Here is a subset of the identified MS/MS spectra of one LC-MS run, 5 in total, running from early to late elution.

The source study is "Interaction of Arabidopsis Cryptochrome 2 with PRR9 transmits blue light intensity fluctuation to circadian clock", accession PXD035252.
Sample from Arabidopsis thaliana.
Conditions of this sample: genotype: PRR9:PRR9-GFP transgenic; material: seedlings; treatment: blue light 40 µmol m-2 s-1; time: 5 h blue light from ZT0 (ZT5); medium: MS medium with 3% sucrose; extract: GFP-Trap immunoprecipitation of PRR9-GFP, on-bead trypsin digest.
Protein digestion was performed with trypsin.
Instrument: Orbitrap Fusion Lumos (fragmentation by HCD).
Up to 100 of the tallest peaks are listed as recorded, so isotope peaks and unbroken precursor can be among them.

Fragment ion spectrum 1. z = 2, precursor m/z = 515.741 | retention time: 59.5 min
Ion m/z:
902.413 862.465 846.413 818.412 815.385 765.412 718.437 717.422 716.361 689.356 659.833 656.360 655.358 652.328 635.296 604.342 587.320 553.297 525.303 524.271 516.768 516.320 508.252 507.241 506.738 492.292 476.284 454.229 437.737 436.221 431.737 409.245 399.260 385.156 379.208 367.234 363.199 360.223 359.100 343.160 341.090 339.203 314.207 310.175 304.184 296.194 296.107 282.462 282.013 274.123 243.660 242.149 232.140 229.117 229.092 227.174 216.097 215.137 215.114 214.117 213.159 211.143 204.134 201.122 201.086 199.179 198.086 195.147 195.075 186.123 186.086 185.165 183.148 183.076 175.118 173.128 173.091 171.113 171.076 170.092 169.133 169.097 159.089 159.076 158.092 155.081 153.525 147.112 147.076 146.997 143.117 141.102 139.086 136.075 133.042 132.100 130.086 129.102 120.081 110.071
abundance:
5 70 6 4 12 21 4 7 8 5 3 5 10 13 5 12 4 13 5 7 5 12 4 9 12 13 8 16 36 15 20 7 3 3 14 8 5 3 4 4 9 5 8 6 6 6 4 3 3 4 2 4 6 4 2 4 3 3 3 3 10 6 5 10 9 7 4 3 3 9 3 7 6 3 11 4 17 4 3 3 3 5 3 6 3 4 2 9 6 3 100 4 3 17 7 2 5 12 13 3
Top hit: QSC(cam)YLFGR
ID confidence: 99%
Next best: n/a
Explained intensity: 18%
Labelled peaks:
- immonium F, 120.081
- immonium C(cam), 133.042
- immonium Y, 136.075
- y(1)-NH3, 158.092
- y(1), 175.118
- b(2)-H2O, 198.086
- y(2)-NH3, 215.114
- b(2), 216.097
- y(2), 232.140
- b(3)-NH3, 359.100
- y(3), 379.208
- y(4), 492.292
- precursor-H2O++, 506.738
- precursor-H2O++ M+1, 507.241
- y(5), 655.358
- y(5) M+1, 656.360
- y(6), 815.385
- y(7), 902.413

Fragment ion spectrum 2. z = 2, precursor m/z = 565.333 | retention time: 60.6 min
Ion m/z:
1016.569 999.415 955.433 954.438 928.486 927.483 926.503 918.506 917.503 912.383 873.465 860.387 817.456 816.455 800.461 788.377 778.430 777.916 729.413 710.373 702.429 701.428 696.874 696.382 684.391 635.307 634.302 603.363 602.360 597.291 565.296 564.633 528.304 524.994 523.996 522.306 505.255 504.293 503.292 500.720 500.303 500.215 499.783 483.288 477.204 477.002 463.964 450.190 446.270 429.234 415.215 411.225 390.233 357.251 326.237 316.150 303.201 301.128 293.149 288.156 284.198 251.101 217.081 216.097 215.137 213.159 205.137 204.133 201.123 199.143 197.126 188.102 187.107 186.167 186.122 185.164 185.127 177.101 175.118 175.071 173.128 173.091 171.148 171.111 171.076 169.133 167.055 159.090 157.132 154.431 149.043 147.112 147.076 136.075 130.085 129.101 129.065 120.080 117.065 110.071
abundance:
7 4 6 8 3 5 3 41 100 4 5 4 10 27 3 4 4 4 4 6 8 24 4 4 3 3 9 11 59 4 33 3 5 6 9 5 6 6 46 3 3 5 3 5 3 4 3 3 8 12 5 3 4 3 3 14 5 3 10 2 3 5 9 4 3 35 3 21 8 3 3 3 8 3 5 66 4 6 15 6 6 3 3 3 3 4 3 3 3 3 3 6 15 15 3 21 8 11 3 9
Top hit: LVTDVVGGTIR
ID confidence: 99%
Next best: n/a
Explained intensity: 58%
Labelled peaks:
- int VV-CO, 171.148
- int VT-CO, 173.128
- y(1), 175.118
- a(2), 185.164
- a(2) M+1, 186.167
- int TI-H2O, 197.126
- int VV, 199.143
- int VT, 201.123
- b(2), 213.159
- int TI, 215.137
- int GGT, 216.097
- int TD, 217.081
- int VTD, 316.150
- b(4)-H2O, 411.225
- int VTDV, 415.215
- b(4), 429.234
- y(4), 446.270
- y(10)-H2O++, 499.783
- a(5), 500.303
- y(5), 503.292
- y(5) M+1, 504.293
- b(5), 528.304
- y(6), 602.360
- y(6) M+1, 603.363
- b(7), 684.391
- y(7), 701.428
- y(7) M+1, 702.429
- y(8), 816.455
- y(8) M+1, 817.456
- y(9), 917.503
- y(9) M+1, 918.506
- y(10), 1016.569

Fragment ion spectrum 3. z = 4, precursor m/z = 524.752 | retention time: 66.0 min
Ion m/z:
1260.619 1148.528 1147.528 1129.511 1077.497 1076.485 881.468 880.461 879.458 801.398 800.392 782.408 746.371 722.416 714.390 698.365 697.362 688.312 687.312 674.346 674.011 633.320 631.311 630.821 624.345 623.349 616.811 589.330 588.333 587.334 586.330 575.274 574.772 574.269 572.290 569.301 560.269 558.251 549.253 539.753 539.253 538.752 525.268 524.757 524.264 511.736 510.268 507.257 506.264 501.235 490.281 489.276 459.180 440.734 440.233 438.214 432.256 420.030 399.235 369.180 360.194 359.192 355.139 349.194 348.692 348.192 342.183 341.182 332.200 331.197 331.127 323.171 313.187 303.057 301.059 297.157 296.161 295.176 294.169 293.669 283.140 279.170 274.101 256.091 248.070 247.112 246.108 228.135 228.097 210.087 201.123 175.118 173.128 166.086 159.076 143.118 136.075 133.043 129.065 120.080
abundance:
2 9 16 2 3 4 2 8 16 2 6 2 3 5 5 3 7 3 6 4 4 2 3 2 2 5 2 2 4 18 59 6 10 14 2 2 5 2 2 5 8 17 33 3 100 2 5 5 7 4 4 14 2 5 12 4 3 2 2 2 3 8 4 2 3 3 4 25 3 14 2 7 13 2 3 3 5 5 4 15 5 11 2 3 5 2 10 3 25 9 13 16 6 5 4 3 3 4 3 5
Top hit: GADSGAVC(cam)LDGTLPGYHLHR
ID confidence: 90%
Next best: n/a
Explained intensity: 12%
Labelled peaks:
- b(2), 129.065
- immonium C(cam), 133.043
- immonium Y, 136.075
- y(1), 175.118
- y(2)-H2O, 294.169
- b(4), 331.127
- y(7)++, 440.233
- y(7)++ M+1, 440.734
- b(6), 459.180
- precursor++++, 524.757
- b(7), 558.251
- y(11)++, 633.320
- y(6), 782.408
- y(7), 879.458
- y(7) M+1, 880.461
- y(7) M+2, 881.468

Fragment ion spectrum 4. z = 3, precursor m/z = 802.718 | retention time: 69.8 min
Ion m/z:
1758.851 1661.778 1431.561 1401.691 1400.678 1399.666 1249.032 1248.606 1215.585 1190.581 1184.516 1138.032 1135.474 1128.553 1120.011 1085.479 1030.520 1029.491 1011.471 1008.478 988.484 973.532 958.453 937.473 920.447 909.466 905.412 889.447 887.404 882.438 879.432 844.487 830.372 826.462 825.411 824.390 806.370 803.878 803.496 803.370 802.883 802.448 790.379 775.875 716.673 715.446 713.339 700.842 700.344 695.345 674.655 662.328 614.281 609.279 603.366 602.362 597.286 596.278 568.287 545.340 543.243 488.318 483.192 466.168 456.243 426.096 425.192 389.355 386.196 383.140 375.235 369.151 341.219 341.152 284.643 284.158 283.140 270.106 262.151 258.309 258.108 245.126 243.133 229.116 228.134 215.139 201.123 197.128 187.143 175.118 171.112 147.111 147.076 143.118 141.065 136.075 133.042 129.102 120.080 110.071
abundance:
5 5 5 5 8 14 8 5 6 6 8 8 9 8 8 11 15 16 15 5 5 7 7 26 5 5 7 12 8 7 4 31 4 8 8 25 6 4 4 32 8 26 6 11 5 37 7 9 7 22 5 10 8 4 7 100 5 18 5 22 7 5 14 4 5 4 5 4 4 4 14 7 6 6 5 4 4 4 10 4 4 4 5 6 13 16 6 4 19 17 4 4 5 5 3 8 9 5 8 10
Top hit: TLESLGFDGSPSSVAATQQHSMR
ID confidence: 90%
Next best: n/a
Explained intensity: 19%
Labelled peaks:
- immonium H, 110.071
- immonium F, 120.080
- y(1), 175.118
- a(2), 187.143
- b(2)-H2O, 197.128
- b(2), 215.139
- y(13)++, 700.344
- y(13)++ M+1, 700.842
- y(7), 887.404
- b(9), 920.447
- y(8), 958.453
- y(19)++, 988.484
- y(9)-H2O, 1011.471
- y(9), 1029.491
- y(10), 1128.553
- y(11), 1215.585
- y(13), 1399.666
- y(13) M+1, 1400.678
- y(13) M+2, 1401.691

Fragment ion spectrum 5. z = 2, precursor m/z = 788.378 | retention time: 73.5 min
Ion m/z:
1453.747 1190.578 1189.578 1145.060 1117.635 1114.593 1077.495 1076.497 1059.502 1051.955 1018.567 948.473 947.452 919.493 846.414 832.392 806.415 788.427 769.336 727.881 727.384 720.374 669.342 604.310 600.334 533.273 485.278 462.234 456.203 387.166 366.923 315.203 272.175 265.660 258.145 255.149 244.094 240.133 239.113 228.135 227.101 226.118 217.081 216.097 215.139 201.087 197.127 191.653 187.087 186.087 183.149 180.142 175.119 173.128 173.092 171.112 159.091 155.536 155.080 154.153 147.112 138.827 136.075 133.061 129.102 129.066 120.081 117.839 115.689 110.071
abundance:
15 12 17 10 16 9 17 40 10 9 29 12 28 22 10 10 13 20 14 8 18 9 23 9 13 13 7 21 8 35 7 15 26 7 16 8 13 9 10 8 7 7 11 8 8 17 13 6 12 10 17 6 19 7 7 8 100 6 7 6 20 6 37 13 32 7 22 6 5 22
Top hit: AEWIETQNAAWEK
ID confidence: 99%
Next best: n/a
Explained intensity: 37%
Labelled peaks:
- y(1)-H2O, 129.102
- y(1), 147.112
- immonium W, 159.091
- a(2), 173.092
- b(2), 201.087
- y(2)-H2O, 258.145
- b(3), 387.166
- y(3), 462.234
- y(4), 533.273
- y(5), 604.310
- y(7), 846.414
- y(8), 947.452
- y(9), 1076.497
- y(9) M+1, 1077.495
- y(10), 1189.578
- y(10) M+1, 1190.578